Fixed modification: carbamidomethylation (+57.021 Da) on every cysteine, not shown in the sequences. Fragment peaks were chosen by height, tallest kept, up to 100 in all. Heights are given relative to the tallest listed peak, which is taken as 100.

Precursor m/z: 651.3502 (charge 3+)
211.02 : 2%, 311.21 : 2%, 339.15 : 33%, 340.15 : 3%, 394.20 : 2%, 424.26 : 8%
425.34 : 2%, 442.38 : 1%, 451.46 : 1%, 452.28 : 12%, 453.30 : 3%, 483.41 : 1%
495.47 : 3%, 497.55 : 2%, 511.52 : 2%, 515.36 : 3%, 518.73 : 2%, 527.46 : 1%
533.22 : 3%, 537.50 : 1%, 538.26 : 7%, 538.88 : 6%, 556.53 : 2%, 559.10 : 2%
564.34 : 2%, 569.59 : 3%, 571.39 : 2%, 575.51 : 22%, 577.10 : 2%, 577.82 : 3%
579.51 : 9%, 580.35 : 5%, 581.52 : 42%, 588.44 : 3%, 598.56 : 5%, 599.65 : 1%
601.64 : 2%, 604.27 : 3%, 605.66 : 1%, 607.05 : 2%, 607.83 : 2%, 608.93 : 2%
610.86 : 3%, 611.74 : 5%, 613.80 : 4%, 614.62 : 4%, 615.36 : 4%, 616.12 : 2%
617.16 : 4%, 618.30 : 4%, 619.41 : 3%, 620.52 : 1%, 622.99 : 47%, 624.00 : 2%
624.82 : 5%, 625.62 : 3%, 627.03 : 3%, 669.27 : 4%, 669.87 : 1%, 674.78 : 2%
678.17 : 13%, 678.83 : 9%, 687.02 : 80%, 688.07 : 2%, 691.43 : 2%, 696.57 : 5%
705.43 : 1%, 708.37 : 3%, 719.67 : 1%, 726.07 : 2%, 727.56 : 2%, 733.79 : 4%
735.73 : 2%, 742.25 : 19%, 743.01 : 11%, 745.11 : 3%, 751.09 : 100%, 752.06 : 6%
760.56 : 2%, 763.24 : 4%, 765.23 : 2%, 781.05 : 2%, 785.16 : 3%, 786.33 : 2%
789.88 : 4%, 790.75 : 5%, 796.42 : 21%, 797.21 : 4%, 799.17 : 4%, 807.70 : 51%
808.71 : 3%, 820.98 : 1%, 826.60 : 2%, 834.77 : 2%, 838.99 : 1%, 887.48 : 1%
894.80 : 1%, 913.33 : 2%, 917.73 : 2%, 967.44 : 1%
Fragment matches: 751.09: y15 2+ | 687.02: y14 2+ | 807.70: y16 2+ | 622.99: y13 2+ | 581.52: y17 3+ | 339.15: b3 | 575.51: y17-H2O 3+ | 742.25: y15-H2O 2+ or y15-NH3 2+ | 678.17: y14-H2O 2+ | 452.28: b4 | 579.51: y12 2+ | 588.44: y6 | 515.36: y10 2+ | 708.37: b6 | 453.30: b4 isotope | 211.02: b2
Likeliest peptide: [Gln->pyro-Glu]-QVQLQQSGAELAKPGTSVK (high)
Modifications: cyclisation to pyroglutamate on the N-terminus
Molecular formula: C84H142N24O29
Monoisotopic mass: 1951.0375 Da
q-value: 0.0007
From protein: Ig-like domain-containing protein (A0ABK0LT04)
Taxon: Rattus norvegicus
Residues whose order the peaks leave open: Q1-V2, G8-A9, E10-K13, P14-K19

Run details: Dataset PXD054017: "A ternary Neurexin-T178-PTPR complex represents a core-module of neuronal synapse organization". The study's record names Mus musculus and Rattus norvegicus. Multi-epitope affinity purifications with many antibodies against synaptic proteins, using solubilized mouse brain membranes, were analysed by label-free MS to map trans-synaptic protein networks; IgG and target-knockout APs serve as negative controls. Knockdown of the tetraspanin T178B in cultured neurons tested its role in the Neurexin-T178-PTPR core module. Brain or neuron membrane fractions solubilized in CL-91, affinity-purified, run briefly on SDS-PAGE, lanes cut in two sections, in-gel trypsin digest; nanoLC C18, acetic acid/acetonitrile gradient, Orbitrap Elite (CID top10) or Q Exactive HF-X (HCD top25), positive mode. Conditions of this sample: material: brain membrane fraction; genotype: HA-NLGN1 knock-in; treatment: affinity purification with anti-HA-NLGN1; method: Orbitrap Elite, CID top10. The peptides come from proteins digested with trypsin. Ion dissociation was performed by CID. Fragment m/z values are accurate only to about 0.5.